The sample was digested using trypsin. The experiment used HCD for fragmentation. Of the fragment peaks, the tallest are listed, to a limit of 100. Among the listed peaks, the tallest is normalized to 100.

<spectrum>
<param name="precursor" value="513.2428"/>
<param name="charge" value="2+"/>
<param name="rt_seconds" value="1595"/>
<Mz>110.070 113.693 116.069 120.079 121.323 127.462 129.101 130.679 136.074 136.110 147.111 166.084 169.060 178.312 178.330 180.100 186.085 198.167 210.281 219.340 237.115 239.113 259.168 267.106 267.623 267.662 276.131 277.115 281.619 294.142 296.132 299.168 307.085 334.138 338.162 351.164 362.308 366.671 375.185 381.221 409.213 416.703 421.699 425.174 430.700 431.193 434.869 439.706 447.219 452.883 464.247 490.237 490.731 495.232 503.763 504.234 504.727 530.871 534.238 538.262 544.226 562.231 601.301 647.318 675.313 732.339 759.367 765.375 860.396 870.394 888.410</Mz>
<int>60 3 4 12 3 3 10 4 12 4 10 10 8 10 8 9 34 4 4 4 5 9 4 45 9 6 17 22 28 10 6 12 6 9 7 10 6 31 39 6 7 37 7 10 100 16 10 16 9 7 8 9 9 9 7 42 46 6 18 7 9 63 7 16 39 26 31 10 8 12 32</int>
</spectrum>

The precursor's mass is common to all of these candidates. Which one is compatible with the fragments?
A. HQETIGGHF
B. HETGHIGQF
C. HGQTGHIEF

The answer is B. Matched b and y ions stand at 4 for A, 17 for B and 4 for C.

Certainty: 0.99
Assigned peaks:
immonium H 110.070
immonium F 120.079
y1 166.084
internal-GQ 186.085
a2 239.113
b2 267.106
y2-H2O 276.131
y2-NH3 277.115
b5^2 281.619
y2 294.142
internal-TGH 296.132
internal-IGQ 299.168
y3-NH3 334.138
b6^2 338.162
y3 351.164
b7^2 366.671
internal-TGHI 409.213
b8-H2O^2 421.699
b4 425.174
b8^2 430.700
y4-NH3 447.219
y4 464.247
precursor-H2O^2 504.234
precursor-NH3^2 504.727
a5 534.238
b5-H2O 544.226
b5 562.231
y5 601.301
a6 647.318
b6 675.313
b7 732.339
y7 759.367
b8 860.396
y8-H2O 870.394
y8 888.410